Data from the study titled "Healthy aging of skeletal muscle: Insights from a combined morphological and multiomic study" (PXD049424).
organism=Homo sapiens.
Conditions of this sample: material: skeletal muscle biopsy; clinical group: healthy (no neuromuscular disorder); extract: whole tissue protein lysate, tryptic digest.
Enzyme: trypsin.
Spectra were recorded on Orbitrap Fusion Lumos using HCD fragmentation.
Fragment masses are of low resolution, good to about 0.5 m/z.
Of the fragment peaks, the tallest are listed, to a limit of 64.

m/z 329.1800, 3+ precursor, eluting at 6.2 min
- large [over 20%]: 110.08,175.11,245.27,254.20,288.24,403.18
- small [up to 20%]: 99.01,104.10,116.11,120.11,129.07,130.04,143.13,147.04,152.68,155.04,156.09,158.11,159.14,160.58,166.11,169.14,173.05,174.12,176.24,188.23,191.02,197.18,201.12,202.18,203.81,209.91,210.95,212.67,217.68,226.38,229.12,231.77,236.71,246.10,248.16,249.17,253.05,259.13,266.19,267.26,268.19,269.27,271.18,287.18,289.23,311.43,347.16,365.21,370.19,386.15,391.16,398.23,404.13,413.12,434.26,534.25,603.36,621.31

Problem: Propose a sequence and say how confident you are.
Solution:
1) HKVSMDLR, very high

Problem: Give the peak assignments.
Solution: 104.10 is imm. M | 110.08 is imm. H | 158.11 is y1-NH3 | 175.11 is y1 | 248.16 is b2-H2O | 259.13 is y4-NH3²⁺ or y4-H2O²⁺ | 266.19 is b2 | 288.24 is y2 | 347.16 is b3-H2O | 365.21 is b3 | 403.18 is y3 | 404.13 is y3 isotope | 534.25 is y4 | 621.31 is y5

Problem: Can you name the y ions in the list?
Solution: y1, y2, y3, y4 and y5.

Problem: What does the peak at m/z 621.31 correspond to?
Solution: The m/z 621.31 peak is y5, meaning the last 5 residues (SMDLR), charge 1+.

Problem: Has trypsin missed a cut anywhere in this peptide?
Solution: Yes, 1; the enzyme did not cut after K2.